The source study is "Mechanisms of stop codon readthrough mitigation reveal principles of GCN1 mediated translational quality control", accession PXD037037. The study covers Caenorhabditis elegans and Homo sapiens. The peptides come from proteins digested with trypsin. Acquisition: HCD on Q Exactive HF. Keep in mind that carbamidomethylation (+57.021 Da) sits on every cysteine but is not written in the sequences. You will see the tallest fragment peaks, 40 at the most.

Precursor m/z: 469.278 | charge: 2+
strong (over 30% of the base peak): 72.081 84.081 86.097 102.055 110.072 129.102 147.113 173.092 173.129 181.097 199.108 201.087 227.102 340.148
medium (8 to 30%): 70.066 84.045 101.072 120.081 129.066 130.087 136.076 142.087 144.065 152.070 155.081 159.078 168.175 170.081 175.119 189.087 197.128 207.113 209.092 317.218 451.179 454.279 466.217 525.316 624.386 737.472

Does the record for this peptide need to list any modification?
Modifications to report: none.

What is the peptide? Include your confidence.
1. AELVAHGIK (99%)

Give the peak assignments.
y1 +K 147.113
y3 +GI 317.218
y4 +H 454.279
y5 +A 525.316
y6 +V 624.386
y7 +L 737.472
b2 +AE 201.087
y1-H2O 129.102
y1-NH3 130.087
a2 173.092
immonium V 72.081
immonium E-H2O 84.045
immonium K-NH3 84.081
immonium L/I 86.097
immonium E 102.055
immonium H 110.072